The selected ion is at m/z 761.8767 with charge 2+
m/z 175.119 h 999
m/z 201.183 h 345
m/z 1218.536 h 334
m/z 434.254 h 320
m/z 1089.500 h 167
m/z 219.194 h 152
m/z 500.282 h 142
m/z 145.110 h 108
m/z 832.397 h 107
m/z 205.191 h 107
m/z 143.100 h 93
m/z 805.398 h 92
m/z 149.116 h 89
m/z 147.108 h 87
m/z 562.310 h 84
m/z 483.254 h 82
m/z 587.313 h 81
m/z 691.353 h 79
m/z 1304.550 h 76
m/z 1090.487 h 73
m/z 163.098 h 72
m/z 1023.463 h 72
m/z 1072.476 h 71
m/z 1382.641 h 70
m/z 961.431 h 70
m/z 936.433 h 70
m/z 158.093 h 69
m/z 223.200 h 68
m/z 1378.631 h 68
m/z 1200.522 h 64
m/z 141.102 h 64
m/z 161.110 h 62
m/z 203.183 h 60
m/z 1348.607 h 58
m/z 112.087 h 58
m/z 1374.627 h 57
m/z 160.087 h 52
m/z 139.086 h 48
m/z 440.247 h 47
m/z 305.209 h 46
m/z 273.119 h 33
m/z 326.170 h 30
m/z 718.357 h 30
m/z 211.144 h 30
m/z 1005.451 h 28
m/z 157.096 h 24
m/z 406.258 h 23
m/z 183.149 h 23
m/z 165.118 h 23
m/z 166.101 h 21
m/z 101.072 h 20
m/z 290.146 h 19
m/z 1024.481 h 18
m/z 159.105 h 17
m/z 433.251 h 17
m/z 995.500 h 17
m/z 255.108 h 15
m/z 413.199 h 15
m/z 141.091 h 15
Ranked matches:
1. [+304.2054]-EQENMSPLDR - 99%
Calculated monoisotopic mass: 1521.7400 Da
Explained intensity: 53%
Bond coverage: 8 of 9
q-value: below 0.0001
Precursor neutral mass: 1521.739 Da
Order taken from the database: P7-L8
Annotation: 175.119 y(1), 290.146 y(2), 500.282 y(4), 587.313 y(5), 718.357 y(6), 832.397 y(7), 961.431 y(8), 1089.500 y(9), 434.254 b(1), 562.310 b(2), 691.353 b(3), 805.398 b(4), 936.433 b(5), 1023.463 b(6), 158.093 y(1)-NH3, 273.119 y(2)-NH3, 483.254 y(4)-NH3, 1072.476 y(9)-NH3, 1005.451 b(6)-H2O, 406.258 a(1), 183.149 PL-CO internal, 211.144 PL internal, 326.170 PLD internal, 413.199 SPLD internal, 101.072 immonium Q, 112.087 immonium R-NH3

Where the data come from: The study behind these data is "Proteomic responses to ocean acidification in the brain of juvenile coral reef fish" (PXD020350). Organism of origin: Acanthochromis polyacanthus. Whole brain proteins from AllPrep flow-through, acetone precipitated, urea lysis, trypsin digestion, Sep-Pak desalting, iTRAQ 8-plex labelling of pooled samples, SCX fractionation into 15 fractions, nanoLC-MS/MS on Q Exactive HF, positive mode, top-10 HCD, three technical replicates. Recorded for this sample: material: whole brain; time: juvenile, 5 weeks old; extract: protein, tryptic peptides, SCX fractionated; mixed channels: control and elevated CO2 (short-term, long-term, inter-generational) for sensitive and tolerant parental phenotypes. Protein digestion was performed with trypsin. The measurements were made on Q Exactive HF.